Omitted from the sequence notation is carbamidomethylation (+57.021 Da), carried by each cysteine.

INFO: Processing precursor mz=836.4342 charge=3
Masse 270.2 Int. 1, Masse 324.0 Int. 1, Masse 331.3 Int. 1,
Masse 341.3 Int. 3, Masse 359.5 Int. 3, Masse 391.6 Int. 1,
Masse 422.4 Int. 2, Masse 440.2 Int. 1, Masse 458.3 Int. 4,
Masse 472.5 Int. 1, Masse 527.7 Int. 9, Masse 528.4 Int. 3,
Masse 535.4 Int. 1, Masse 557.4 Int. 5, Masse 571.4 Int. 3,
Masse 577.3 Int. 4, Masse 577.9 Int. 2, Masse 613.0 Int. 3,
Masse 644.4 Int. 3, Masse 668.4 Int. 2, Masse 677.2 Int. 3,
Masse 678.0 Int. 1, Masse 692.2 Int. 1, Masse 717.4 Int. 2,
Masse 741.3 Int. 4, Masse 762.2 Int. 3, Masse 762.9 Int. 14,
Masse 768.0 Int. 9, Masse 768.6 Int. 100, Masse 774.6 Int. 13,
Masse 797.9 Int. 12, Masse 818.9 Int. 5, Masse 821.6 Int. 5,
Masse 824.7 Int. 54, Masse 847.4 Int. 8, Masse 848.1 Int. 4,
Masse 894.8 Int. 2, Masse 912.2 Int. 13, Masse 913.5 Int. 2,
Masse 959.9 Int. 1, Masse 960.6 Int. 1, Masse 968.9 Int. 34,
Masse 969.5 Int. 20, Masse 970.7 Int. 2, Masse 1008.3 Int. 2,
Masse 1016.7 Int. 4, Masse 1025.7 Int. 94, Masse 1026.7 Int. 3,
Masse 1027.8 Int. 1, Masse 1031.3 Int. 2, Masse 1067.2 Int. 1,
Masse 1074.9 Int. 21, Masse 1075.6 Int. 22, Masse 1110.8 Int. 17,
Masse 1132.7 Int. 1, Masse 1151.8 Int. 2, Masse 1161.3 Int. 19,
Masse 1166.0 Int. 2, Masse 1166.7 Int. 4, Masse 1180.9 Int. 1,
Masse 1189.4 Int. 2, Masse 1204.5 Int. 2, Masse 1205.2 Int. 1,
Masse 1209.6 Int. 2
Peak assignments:
mz,ion
458.3,b5
527.7,y9^2
557.4,y5
571.4,b6
577.3,y10^2
613.0,y11^2
644.4,y6
677.2,y12^2
768.6,y21-H2O^3
774.6,y21^3
797.9,y14^2
847.4,y15^2
912.2,y16^2
968.9,y17^2
1025.7,y18^2
1074.9,y19^2
1110.8,y20^2
1161.3,y21^2
1204.5,y22^2
Potential peptides:
1. VSTAVINEVIQEAVSWHSPPTSR (confidence 0.99)
Modified residues: none
Molecular formula: C110H175N31O36
Explained intensity: 64%
Cleavages seen: 15 of 22

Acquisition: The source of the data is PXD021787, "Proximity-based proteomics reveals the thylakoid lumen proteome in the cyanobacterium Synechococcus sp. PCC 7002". The study's record names Synechococcus sp. and Picosynechococcus sp. PCC 7002. Sample details: strain: PCC 7002; material: cells; medium: A+ medium, 37 °C, continuous light; treatment: biotin-phenol 2.5 mM 30 min then H2O2 10 mM 1 min (APEX2 labelling); extract: streptavidin enrichment of biotinylated proteins, on-bead trypsin digest. The digestion used trypsin. Mass spectrometer: Q Exactive HF-X. MS2 resolution: low (0.5 m/z tolerance).